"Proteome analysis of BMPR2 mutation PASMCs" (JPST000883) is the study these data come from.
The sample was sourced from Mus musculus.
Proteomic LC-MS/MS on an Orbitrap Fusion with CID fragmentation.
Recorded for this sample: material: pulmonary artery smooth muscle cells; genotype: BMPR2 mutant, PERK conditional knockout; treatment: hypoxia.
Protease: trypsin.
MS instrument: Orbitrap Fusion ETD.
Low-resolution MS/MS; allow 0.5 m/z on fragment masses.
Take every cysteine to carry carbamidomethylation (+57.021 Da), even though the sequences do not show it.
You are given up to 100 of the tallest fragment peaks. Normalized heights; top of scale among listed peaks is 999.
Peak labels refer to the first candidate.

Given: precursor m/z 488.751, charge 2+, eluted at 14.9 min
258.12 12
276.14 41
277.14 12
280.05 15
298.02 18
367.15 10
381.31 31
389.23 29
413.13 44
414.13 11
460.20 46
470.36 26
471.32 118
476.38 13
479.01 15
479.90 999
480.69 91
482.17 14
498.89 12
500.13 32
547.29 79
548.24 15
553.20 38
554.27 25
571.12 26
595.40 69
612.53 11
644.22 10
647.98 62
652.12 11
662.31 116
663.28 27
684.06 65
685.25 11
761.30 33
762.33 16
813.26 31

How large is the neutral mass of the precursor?
The calculation (m/z − 1.00728) × 2 returns 975.487 Da.

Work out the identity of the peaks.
[(276.14, "y2"), (381.31, "y7(2+)"), (389.23, "y3"), (413.13, "b4-17"), (414.13, "b4-17+i"), (460.20, "y4"), (479.90, "prec-18(2+)"), (500.13, "b5-17"), (547.29, "y5"), (548.24, "y5+i"), (571.12, "b6-17"), (662.31, "y6"), (663.28, "y6+i"), (761.30, "y7"), (762.33, "y7+i"), (813.26, "b8-17")]

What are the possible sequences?
QSVDSAIEK
Est. probability: 0.99

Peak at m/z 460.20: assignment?
m/z 460.20: y4, the last 4 residues (AIEK), charge 1+.

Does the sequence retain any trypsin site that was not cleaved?
No missed cleavages.

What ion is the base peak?
Ion: prec-18(2+). m/z: 479.90. Corresponds to the whole peptide after loss of water.